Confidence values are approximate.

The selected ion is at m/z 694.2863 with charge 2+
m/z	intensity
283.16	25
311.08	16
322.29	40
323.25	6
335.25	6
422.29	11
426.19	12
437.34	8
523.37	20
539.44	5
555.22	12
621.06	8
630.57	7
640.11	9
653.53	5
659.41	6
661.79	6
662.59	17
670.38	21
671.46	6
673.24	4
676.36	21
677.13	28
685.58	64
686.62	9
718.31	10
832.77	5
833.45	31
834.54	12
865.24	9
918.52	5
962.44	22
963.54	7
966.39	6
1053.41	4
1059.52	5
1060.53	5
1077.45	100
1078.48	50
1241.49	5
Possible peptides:
* FYDEYM[+15.9949]TSTSK (high)
Chemical formula: C61H86N12O23S | Calculated mass: 1386.5649 Da | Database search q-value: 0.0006 | Residues the ladder does not order: T9-S10
Matched peaks:
- 283.16: a2
- 311.08: b2
- 335.25: y3
- 422.29: y4
- 426.19: b3
- 523.37: y5
- 539.44: y9(2+)
- 555.22: b4
- 621.06: y10(2+)
- 670.38: y6
- 671.46: y6+i
- 685.58: parent-H2O(2+)
- 718.31: b5
- 833.45: y7
- 834.54: y7+i
- 865.24: b6
- 962.44: y8
- 963.54: y8+i
- 966.39: b7
- 1053.41: b8
- 1059.52: y9-H2O
- 1060.53: y9-NH3
- 1077.45: y9
- 1078.48: y9+i
- 1241.49: b10

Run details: In terms of species, the sample is from Magallana gigas. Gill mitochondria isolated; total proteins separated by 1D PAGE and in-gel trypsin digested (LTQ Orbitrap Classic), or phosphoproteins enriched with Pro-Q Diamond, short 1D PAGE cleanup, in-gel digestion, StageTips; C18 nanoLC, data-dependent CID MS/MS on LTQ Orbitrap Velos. Conditions of this sample: material: gill mitochondria. Protein cleavage by trypsin. Precursor fragmentation: CID. Fragment masses are of low resolution, good to about 0.5 m/z.